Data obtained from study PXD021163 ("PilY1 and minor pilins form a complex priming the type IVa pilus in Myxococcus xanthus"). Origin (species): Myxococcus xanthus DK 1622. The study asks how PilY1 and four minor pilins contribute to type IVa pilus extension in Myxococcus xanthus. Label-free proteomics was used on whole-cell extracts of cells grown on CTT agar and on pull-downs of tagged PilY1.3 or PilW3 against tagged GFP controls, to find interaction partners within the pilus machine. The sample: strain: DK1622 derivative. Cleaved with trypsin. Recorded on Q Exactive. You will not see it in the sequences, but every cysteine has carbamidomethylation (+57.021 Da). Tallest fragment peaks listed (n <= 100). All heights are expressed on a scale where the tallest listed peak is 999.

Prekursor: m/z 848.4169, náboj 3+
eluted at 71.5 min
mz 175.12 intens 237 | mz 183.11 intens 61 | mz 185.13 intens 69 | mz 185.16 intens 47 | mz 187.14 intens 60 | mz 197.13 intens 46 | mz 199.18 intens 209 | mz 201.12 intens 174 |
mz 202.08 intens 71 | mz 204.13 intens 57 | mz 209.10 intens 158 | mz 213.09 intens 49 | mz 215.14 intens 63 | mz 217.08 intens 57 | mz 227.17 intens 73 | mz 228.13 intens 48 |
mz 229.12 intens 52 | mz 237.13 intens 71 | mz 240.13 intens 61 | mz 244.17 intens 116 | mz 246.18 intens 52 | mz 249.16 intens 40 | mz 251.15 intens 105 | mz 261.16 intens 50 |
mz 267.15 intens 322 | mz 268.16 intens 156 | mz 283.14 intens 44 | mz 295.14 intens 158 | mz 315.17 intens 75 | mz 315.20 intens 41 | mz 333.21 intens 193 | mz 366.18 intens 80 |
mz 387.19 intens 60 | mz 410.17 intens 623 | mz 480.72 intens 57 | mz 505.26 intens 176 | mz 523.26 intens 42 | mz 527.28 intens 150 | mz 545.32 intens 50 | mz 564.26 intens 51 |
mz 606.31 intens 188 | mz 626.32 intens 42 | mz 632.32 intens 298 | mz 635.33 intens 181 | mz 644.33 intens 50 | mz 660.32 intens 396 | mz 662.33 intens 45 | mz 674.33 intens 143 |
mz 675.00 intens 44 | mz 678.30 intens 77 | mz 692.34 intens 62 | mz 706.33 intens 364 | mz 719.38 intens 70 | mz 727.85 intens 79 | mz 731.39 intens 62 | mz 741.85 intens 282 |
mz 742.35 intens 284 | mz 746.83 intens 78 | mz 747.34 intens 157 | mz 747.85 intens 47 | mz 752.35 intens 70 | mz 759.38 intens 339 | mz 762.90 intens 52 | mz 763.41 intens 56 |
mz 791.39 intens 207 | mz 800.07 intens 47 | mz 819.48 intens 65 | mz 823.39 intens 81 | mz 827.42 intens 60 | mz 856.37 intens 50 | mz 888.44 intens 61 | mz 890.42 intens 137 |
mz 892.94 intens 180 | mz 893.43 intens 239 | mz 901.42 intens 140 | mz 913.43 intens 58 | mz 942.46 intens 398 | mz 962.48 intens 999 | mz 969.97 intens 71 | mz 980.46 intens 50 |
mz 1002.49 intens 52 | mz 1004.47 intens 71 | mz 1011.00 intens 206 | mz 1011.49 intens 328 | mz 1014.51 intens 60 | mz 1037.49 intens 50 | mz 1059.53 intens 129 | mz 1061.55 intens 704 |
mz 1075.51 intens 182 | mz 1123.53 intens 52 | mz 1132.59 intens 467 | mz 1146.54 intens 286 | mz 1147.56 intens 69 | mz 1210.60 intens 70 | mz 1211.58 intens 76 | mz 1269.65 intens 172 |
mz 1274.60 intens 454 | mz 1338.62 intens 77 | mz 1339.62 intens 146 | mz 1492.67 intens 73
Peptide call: FFDLHVMNAAQHAVDGALTGDSVK (0.99)
Precursor mass error: +0.6 ppm; Backbone bonds with an ion: 17 of 23
Matched peaks: 246.18 is y2; 333.21 is y3; 505.26 is y5; 606.31 is y6; 962.48 is y10; 1061.55 is y11; 1132.59 is y12; 1269.65 is y13; 635.33 is y13++; 827.42 is y17++; 892.94 is y18++; 942.46 is y19++; 1011.00 is y20++; 295.14 is b2; 410.17 is b3; 523.26 is b4; 660.32 is b5; 759.38 is b6; 890.42 is b7; 1004.47 is b8; 1075.51 is b9; 1146.54 is b10; 1274.60 is b11; 706.33 is b12++; 741.85 is b13++; 791.39 is b14++; 315.20 is y3-H2O; 626.32 is y13-H2O++; 1002.49 is y20-NH3++; 1011.49 is b19-NH3++; 267.15 is a2; 632.32 is a5; 731.39 is a6; 185.13 is AL internal; 187.14 is LT-CO internal; 197.13 is LT-H2O internal; 209.10 is HA internal; 215.14 is LT internal; 237.13 is HV internal; 251.15 is LH internal; 366.18 is DLH internal; 387.19 is LTGD internal; 742.35 is b13++ isotope; 893.43 is y18++ isotope